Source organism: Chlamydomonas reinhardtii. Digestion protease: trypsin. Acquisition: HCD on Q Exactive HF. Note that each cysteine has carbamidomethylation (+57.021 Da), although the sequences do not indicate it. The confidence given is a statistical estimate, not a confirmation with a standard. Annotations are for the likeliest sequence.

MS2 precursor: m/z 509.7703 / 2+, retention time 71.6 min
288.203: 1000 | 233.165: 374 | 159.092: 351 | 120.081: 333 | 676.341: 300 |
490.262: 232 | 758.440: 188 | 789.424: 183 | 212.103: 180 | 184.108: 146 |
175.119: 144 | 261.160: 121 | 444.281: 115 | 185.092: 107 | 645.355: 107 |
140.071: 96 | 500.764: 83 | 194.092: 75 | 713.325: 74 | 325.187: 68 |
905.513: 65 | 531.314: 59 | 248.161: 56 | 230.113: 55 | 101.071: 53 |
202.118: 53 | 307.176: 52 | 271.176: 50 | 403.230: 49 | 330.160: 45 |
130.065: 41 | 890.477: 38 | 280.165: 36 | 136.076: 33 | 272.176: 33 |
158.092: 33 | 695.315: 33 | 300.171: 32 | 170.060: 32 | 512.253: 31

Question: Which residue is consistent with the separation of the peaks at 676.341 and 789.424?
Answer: The difference is 113.083, which corresponds to leucine or isoleucine (L/I), residue mass 113.084.

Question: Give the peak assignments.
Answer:
  175.12 y1
  288.20 y2
  403.23 y3
  490.26 y4
  676.34 y5
  789.42 y6
  890.48 y7
  230.11 b2
  158.09 y1-NH3
  271.18 y2-NH3
  330.16 y5-NH3++
  212.10 b2-H2O
  325.19 b3-H2O
  512.25 b4-NH3
  713.33 b6-H2O
  101.07 a1
  202.12 a2
  500.76 prec-H2O++
  272.18 internal LW-CO
  300.17 internal LW
  159.09 W immonium

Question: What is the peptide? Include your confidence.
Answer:
1) QTLWSDIR - very high
Looks chimeric with: LFLNSPVTK (2+, m/z 509.80): y2 248.16, b2 261.16, y4 444.28, y5 531.31, y6 645.36, y7 758.44, y8 905.51